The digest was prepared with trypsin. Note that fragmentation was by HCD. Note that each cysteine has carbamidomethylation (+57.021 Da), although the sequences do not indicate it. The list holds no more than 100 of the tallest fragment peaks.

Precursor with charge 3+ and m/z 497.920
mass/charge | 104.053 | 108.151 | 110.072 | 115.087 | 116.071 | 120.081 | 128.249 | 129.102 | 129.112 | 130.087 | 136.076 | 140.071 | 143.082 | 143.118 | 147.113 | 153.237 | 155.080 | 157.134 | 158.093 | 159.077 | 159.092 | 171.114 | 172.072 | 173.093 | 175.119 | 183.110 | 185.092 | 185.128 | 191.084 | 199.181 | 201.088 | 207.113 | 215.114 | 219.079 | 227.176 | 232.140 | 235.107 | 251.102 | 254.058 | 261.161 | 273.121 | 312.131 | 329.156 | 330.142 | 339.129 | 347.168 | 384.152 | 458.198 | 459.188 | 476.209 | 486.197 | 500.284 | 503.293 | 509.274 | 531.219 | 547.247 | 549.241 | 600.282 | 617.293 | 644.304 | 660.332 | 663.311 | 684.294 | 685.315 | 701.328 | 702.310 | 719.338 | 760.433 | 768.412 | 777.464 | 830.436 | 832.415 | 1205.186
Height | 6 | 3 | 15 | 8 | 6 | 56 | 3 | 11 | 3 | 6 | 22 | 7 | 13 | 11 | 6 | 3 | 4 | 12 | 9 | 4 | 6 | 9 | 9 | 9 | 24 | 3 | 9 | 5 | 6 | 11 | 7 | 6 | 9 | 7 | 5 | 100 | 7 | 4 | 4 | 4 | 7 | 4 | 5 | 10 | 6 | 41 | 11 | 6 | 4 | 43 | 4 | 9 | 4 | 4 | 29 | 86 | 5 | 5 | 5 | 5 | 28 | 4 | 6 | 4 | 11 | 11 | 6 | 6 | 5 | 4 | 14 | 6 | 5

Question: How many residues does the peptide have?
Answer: It has 14 residues.

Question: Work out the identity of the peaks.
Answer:
m/z 175.119: y_1
m/z 232.140: y_2
m/z 347.168: y_3
m/z 476.209: y_4
m/z 547.247: y_5
m/z 660.332: y_6
m/z 830.436: y_8
m/z 719.338: b_7
m/z 832.415: b_8
m/z 158.093: y_1-NH3
m/z 215.114: y_2-NH3
m/z 329.156: y_3-H2O
m/z 330.142: y_3-NH3
m/z 458.198: y_4-H2O
m/z 459.188: y_4-NH3
m/z 384.152: b_4-H2O
m/z 531.219: b_5-H2O
m/z 644.304: b_6-H2O
m/z 701.328: b_7-H2O
m/z 702.310: b_7-NH3
m/z 143.118: int. LG-CO
m/z 157.134: int. LA-CO
m/z 159.077: int. TG
m/z 171.114: int. LG
m/z 172.072: int. GN
m/z 173.093: int. AE-CO
m/z 185.128: int. LA
m/z 199.181: int. LL-CO
m/z 201.088: int. AE
m/z 227.176: int. LL
m/z 261.161: int. FL
m/z 273.121: int. TGN
m/z 120.081: Imm-F
m/z 129.112: Imm-R

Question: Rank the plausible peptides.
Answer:
1. ETGNFLGLLAEN(+0.98)GR - 99%

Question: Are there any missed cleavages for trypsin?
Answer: None.

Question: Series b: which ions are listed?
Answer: b7 and b8.

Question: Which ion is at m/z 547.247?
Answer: The peak at m/z 547.247 belongs to y_5, i.e. the last 5 residues (AENGR), charge 1+.